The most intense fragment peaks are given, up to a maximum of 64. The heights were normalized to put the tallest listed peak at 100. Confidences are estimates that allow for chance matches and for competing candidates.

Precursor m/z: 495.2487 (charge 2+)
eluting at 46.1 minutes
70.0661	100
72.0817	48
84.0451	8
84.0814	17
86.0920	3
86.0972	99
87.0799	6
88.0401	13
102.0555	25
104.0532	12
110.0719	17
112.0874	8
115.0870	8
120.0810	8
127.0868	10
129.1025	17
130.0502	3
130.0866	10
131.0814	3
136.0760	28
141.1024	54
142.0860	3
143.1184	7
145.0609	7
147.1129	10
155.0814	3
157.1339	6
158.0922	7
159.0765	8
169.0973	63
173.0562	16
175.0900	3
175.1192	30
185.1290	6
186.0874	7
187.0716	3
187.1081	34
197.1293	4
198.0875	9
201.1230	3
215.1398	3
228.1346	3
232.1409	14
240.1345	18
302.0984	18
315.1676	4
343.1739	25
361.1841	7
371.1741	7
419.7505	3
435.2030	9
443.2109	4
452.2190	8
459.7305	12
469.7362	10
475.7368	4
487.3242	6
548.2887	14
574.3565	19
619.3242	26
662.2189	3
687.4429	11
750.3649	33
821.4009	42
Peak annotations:
175.1192 → y1 +R
435.2030 → y3 +ME
548.2887 → y4 +L
619.3242 → y5 +A
750.3649 → y6 +M
821.4009 → y7 +A
459.7305 → y8^2 +P
169.0973 → b2 +AP
240.1345 → b3 +A
371.1741 → b4 +M
158.0922 → y1-NH3
141.1024 → a2
157.1339 → int(AL-CO)
185.1290 → int(AL)
70.0661 → imm P
84.0451 → imm E-H2O
86.0972 → imm L/I
102.0555 → imm E
104.0532 → imm M
112.0874 → imm R-NH3
First choice: APAMALMER (confidence 0.99)
Mods: none
Error: -0.6 ppm
Backbone bonds with an ion: 7 of 8
Taxon: Paracoccus denitrificans
Measured neutral mass: 988.483 Da
Order not shown by the fragments: M7-E8
Probably mixed in: DGEISGGLLK/2 at m/z 494.77, with y1 147.1129, b2 173.0562, b3 302.0984, y5 487.3242, y6 574.3565, y7 687.4429

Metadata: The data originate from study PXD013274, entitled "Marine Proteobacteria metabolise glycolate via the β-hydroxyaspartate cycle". Organism(s): Paracoccus denitrificans PD1222. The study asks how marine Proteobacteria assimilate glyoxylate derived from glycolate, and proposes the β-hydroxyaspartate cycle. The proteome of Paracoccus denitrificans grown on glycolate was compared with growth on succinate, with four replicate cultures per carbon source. Experimental condition: strain: PD1222; material: cells; time: mid-exponential phase; extract: SDS lysate, tryptic peptides (SP3). Proteolytic enzyme: trypsin. Mass spectrometer: Q Exactive.